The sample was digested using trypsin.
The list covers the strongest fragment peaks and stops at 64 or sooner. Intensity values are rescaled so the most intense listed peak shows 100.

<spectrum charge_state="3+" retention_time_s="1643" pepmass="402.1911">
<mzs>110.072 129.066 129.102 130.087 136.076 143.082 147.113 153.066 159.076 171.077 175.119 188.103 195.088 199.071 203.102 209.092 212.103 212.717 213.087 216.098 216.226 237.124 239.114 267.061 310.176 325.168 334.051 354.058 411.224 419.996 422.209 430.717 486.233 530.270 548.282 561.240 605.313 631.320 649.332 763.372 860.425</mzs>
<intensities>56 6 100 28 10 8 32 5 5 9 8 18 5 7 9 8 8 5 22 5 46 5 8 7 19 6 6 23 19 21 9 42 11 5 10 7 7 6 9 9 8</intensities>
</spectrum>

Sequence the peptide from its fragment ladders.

The precursor at m/z 402.1911 with charge 3+ has a neutral mass of 1203.551 Da.

Take water plus a proton (19.018) as the start and read the y series from the C-terminus:
y1 147.113: +128.095 = K
y2 310.176: +163.063 = Y
y3 411.224: +101.048 = T
y4 548.282: +137.058 = H
y5 649.332: +101.050 = T
y6 763.372: +114.040 = N
y7 860.425: +97.053 = P
Final y -> MH+: 344.13 = an unresolved gap

So far the sequence reads [gap 344.13]PNTHTYK, with masses in place of the unread parts.

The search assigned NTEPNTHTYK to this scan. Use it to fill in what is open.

344.13 = NTE (calculated 344.133)
Total: 1203.552 Da calculated, 1203.551 Da from the precursor.

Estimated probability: 99%
Peak identities: 110.072 immonium H, 129.102 y1-H2O, 130.087 y1-NH3, 136.076 immonium Y, 147.113 y1, 188.103 a2, 199.071 b2-NH3, 212.103 int. PN, 216.098 b2, 239.114 int. TH, 310.176 y2, 325.168 y5^2, 411.224 y3, 430.717 y7^2, 486.233 y8-H2O^2, 530.270 y4-H2O, 548.282 y4, 631.320 y5-H2O, 649.332 y5, 763.372 y6, 860.425 y7